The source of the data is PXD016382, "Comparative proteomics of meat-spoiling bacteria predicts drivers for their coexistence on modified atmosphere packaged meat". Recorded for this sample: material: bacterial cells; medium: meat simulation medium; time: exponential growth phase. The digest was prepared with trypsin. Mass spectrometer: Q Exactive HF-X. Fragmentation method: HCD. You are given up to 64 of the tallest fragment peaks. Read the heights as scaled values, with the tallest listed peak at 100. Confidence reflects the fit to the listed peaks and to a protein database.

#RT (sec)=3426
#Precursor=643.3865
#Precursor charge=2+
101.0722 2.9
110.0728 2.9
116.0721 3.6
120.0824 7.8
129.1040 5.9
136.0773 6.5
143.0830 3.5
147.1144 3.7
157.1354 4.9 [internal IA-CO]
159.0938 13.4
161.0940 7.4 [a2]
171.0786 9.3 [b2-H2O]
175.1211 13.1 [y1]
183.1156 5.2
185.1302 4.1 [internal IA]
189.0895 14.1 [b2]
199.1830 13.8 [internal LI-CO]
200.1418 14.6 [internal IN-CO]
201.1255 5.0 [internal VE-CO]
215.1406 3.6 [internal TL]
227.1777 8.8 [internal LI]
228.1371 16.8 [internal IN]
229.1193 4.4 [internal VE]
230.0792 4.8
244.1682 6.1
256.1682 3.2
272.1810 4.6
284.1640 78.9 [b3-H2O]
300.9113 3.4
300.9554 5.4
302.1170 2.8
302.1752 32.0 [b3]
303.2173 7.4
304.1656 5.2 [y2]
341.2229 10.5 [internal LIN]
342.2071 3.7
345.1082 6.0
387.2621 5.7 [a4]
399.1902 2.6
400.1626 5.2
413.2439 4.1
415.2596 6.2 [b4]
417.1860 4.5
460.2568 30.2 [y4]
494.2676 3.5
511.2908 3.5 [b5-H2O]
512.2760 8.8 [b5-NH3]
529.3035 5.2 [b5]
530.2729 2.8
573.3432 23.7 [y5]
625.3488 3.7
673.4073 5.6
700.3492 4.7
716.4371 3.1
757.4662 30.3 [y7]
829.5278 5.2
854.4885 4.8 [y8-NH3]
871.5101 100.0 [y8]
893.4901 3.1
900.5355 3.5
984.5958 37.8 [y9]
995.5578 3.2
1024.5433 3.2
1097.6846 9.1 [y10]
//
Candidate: STLINIALGVER
Est. probability: 99%
Modifications: none; Calculated monoisotopic mass: 1284.7402 Da; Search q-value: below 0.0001; Precursor neutral mass: 1284.758 Da